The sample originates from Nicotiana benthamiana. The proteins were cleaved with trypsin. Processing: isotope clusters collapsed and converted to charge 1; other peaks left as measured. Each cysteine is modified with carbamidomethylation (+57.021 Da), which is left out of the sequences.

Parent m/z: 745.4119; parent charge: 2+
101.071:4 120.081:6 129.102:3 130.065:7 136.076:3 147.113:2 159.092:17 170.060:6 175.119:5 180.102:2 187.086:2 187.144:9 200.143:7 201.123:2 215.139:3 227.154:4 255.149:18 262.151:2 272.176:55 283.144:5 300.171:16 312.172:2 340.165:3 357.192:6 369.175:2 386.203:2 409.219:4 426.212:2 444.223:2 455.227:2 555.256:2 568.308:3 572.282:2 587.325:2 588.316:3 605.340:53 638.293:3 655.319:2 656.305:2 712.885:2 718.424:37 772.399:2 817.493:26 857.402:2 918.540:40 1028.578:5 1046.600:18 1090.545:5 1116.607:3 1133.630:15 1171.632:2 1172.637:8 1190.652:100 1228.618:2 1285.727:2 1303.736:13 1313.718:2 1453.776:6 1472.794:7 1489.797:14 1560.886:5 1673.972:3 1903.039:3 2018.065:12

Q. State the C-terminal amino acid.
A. Residue: arginine (R).

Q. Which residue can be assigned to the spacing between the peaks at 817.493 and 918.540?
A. Taking the difference yields 101.047, in agreement with threonine (T), residue mass 101.048.

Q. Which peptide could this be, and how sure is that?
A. WLGSQTVLPVSFR, almost certain

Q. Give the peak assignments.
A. 1190.652 y11, 272.176 a2, 605.340 y5, 918.540 y8, 718.424 y6, 817.493 y7, 1046.600 y9, 159.092 immonium W, 300.171 b2, 1133.630 y10, 1303.736 y12, 1172.637 y11-H2O, 120.081 immonium F, 357.192 b3, 175.119 y1, 409.219 y3, 101.071 immonium Q, 588.316 y5-NH3, 1116.607 y10-NH3, 656.305 b6-NH3, 386.203 int. LGSQ, 572.282 b5, 444.223 b4, 1285.727 y12-H2O, 655.319 b6-H2O, 587.325 y5-H2O, 772.399 b7, 426.212 b4-H2O, 555.256 b5-NH3, 201.123 int. TV